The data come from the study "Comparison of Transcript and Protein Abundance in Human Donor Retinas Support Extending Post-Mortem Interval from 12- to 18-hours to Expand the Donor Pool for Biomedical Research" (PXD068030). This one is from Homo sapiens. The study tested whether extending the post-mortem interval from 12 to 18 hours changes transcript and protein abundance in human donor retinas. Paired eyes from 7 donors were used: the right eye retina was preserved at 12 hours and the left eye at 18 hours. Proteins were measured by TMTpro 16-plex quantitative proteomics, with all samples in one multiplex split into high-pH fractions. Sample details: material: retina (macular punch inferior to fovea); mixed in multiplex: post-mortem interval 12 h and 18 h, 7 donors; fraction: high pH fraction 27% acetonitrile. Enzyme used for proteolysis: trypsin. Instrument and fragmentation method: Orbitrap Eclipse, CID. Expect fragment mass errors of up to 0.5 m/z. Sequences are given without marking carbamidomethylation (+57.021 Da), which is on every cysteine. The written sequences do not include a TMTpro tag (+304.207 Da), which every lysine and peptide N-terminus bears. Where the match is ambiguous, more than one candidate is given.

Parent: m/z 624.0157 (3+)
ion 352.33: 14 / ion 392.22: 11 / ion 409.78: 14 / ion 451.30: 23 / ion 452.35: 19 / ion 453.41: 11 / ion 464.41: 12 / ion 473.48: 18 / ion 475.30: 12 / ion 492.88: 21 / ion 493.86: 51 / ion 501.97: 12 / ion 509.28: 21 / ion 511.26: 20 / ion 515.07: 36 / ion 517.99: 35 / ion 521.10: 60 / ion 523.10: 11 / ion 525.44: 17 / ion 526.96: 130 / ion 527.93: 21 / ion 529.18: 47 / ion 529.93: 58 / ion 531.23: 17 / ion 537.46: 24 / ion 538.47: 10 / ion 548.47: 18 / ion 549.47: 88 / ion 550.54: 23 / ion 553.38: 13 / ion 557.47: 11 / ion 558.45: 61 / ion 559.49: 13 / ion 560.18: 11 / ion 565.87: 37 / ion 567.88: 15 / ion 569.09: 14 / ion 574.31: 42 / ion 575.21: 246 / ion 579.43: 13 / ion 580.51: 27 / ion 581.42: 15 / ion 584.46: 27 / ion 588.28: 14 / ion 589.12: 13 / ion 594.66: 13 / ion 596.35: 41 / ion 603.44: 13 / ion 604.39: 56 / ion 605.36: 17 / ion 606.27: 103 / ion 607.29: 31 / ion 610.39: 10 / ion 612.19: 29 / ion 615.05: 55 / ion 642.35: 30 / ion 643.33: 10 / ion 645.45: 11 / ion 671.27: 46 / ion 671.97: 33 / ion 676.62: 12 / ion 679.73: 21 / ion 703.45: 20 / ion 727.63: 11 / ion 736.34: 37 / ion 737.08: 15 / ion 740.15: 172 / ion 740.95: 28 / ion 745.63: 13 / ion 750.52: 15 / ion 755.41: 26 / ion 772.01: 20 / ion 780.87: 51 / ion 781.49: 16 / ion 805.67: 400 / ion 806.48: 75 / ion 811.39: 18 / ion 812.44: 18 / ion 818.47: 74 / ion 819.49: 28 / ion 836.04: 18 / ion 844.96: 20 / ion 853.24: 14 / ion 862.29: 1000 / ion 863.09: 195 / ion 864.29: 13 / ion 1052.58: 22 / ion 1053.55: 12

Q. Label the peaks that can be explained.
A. 511.26 is y4-H2O, 526.96 is y9++, 529.18 is y4, 549.47 is b8-H2O++, 558.45 is b8++, 575.21 is y10-H2O++, 584.46 is y10++, 604.39 is b3, 605.36 is b3 13C, 606.27 is b9-H2O++ or b9-NH3++, 615.05 is b9++, 642.35 is y5, 643.33 is y5 13C, 740.15 is b11++, 755.41 is y6, 805.67 is b12++, 818.47 is b5, 819.49 is b5 13C, 862.29 is b13++, 1052.58 is y9, 1053.55 is y9 13C

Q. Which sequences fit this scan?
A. AVEVDPSLLLHMLE (99%)